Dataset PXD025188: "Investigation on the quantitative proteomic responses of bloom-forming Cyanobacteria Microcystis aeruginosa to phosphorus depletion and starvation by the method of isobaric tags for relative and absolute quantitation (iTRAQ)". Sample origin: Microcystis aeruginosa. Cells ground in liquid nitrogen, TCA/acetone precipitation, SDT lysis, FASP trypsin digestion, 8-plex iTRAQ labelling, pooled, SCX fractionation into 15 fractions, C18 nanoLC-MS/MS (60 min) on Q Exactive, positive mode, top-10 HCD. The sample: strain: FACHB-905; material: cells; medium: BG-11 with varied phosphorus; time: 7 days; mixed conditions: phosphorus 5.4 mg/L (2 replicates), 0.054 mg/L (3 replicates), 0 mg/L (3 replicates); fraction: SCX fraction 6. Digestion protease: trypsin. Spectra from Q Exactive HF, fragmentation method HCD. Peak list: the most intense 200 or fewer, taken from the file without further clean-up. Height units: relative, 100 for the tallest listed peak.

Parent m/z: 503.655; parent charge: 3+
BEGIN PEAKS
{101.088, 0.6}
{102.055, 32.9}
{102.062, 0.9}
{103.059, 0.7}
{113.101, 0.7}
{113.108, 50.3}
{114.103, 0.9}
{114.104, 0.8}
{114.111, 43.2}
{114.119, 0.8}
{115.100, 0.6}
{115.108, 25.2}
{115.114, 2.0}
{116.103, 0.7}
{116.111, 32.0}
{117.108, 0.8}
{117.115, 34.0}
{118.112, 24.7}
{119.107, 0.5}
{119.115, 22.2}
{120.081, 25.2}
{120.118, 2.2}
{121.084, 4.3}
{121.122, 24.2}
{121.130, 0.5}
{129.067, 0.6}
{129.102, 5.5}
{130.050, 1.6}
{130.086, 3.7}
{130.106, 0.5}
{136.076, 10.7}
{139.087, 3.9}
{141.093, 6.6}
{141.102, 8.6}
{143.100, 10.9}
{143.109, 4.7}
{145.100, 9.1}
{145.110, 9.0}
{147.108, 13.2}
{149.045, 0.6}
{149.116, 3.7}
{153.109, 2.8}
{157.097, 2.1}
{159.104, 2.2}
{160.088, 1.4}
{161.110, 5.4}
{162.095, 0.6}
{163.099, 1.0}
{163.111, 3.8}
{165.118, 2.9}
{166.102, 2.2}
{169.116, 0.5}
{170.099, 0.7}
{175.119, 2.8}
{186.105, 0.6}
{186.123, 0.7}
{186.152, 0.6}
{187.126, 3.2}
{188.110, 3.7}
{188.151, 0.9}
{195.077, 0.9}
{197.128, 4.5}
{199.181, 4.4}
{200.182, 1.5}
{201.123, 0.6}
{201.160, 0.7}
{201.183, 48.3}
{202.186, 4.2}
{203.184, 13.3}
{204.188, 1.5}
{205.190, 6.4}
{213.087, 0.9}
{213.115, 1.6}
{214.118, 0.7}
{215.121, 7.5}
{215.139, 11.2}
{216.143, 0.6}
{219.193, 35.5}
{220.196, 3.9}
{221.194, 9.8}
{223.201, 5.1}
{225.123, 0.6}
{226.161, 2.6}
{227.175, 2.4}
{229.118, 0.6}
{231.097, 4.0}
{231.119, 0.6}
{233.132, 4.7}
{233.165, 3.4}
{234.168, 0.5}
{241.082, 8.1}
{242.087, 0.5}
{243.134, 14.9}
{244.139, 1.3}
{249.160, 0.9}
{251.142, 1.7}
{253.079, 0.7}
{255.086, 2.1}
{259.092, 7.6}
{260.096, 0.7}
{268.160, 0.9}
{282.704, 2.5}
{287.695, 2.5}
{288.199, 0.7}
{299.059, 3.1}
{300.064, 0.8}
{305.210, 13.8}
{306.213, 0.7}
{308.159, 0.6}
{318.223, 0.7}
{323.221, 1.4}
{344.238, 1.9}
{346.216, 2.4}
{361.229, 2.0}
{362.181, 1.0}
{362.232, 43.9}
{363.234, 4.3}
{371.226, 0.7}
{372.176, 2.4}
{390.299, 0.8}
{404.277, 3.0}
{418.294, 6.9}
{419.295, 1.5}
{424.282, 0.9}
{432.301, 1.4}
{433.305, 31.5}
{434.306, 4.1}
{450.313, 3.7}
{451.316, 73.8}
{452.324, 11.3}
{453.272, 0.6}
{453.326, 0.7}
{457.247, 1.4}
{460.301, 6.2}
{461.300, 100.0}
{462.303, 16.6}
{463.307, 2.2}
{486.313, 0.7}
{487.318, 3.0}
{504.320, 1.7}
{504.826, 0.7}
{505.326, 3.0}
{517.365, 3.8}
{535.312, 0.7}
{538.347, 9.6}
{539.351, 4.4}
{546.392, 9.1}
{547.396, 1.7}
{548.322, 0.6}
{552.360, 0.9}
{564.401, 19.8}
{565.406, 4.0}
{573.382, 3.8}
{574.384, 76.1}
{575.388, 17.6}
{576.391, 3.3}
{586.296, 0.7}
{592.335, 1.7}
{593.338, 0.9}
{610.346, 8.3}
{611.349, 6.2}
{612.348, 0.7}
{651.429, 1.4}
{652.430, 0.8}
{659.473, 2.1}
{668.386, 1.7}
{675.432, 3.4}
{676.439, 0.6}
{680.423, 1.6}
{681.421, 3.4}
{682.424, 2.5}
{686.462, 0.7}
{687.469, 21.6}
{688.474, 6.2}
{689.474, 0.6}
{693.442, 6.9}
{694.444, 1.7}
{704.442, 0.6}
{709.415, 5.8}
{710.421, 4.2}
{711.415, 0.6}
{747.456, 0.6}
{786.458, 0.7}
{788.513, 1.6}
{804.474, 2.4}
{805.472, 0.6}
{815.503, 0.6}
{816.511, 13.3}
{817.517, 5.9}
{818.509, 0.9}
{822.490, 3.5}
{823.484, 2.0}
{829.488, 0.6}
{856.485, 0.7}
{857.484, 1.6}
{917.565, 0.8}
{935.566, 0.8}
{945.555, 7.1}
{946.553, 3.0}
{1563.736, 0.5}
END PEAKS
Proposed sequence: [iTRAQ8plex]-GVILEELK[iTRAQ8plex] - 0.99
Mods: an iTRAQ 8-plex tag on the N-terminus and an iTRAQ 8-plex tag on K8; Molecular formula: C55[13C]14H121N15[15N]2O19; Monoisotopic mass: 1507.9435 Da; Explained intensity: 65%; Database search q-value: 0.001; Precursor neutral mass: 1507.943 Da; Residues whose order the peaks leave open: none
Labelled peaks: y_1 451.316, y_1²⁺ 226.161, y_2 564.401, y_2²⁺ 282.704, y_3 693.442, y_4 822.490, y_5 935.566, b_1 362.232, b_2 461.300, b_3 574.384, b_4 687.469, b_5 816.511, b_6 945.555, y_3-H2O 675.432, y_4-H2O 804.474, y_5-H2O 917.565, a_2 433.305, a_3 546.392, a_4 659.473, a_5 788.513, internal-IL-CO 199.181, internal-LE-CO 215.139, internal-LE-H2O 225.123, internal-IL 227.175, internal-EE-CO 231.097, internal-EE-H2O 241.082, internal-LE 243.134, internal-EE 259.092, internal-LEE 372.176, imm. E 102.055, cleaved tag 305.210, reporter 113.101, reporter 113.108, reporter 114.103, reporter 114.104, reporter 114.111, reporter 114.119, reporter 115.108, reporter 115.114, reporter 116.103, reporter 116.111, reporter 117.108, reporter 117.115, reporter 118.112, reporter 119.107, reporter 119.115, reporter 120.118, reporter 121.122, imm. E 13C 103.059, internal-IL-CO 13C 200.182, internal-LE-CO 13C 216.143, internal-EE-H2O 13C 242.087, internal-LE 13C 244.139, internal-EE 13C 260.096, cleaved tag 13C 306.213, b_1 13C 363.234, a_2 13C 434.306, b_2 13C 462.303, b_2 13C2 463.307, a_3 13C 547.396, y_2 13C 565.406, b_3 13C 575.388, b_3 13C2 576.391, y_3-H2O 13C 676.439, b_4 13C 688.474, b_4 13C2 689.474, y_3 13C 694.444, y_4-H2O 13C 805.472, b_5 13C 817.517, b_6 13C 946.553